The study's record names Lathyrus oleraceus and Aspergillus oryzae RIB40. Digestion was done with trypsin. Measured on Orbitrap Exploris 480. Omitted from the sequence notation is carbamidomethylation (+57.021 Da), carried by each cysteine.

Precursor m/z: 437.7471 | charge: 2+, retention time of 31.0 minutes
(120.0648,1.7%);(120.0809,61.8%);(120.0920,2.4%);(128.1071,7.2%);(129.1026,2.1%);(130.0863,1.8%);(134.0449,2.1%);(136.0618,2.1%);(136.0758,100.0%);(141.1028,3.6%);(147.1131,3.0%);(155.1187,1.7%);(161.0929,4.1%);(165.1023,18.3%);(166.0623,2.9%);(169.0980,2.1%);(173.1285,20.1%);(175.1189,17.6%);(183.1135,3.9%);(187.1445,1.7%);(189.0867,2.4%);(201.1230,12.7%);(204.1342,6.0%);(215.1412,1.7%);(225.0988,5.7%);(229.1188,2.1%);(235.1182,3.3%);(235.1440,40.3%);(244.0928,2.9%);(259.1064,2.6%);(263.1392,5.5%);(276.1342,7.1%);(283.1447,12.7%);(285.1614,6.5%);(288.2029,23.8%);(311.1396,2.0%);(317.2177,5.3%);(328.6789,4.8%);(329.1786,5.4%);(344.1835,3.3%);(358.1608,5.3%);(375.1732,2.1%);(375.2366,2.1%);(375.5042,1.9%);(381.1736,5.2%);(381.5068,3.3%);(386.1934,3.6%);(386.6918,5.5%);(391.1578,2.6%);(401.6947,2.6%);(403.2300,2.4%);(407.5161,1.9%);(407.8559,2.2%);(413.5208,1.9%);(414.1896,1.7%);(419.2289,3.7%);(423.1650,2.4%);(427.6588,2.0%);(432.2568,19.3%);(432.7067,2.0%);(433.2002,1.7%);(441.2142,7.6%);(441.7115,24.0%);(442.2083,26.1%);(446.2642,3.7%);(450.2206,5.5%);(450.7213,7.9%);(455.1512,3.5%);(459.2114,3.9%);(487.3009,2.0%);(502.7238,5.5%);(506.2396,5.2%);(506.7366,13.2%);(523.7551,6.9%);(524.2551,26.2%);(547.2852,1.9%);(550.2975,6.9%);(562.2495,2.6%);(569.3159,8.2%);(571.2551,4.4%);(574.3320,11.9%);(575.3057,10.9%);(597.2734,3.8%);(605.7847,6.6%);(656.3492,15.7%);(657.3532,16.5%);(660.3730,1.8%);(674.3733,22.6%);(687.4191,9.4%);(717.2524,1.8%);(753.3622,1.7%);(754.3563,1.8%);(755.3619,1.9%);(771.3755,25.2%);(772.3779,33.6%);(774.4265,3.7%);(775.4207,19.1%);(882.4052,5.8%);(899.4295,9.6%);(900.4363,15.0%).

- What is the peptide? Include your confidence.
  VTVEEIGK - 99%

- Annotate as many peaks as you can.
  129.1026,y(1)-H2O+
130.0863,y(1)-NH3+
147.1131,y(1)+
173.1285,a(2)+
183.1135,b(2)-H2O+
201.1230,b(2)+
204.1342,y(2)+
317.2177,y(3)+
329.1786,y(6)-NH3++
446.2642,y(4)+
575.3057,y(5)+
657.3532,y(6)-NH3+
674.3733,y(6)+
775.4207,y(7)+
Probable second peptide in the scan: VYFQDSHGSIR, charge 3, m/z 436.88; its peaks: y(1)+ 175.1189, b(2)+ 263.1392, y(2)+ 288.2029, y(3)+ 375.2366, y(4)+ 432.2568, y(5)+ 569.3159, y(6)+ 656.3492, y(7)+ 771.3755, y(8)+ 899.4295